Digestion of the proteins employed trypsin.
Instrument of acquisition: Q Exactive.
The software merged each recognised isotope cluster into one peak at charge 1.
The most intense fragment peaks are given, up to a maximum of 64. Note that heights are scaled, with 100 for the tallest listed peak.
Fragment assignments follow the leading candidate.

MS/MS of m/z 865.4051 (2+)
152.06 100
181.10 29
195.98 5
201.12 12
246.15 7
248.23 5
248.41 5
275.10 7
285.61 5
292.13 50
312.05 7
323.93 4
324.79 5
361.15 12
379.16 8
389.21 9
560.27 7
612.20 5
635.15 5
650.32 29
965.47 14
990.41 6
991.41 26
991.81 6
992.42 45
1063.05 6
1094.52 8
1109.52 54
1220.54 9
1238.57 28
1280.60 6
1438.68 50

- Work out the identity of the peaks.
  389.21 y3 +NQK
650.32 y5 +NF
1109.52 y10
1238.57 y11 +E
1438.68 y13 +SL
292.13 b2 +YQ
379.16 b3 +S
1220.54 y11-H2O
275.10 b2-NH3
361.15 b3-H2O
201.12 internal SL

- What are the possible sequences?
  YQSLEGSSLDNFNQK - 99%

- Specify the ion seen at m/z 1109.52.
  It is y10 at m/z 1109.52: the last 10 residues (GSSLDNFNQK), charge 1+.

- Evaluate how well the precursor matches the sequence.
  Calculated m/z: 865.4050; error: +0.1 ppm.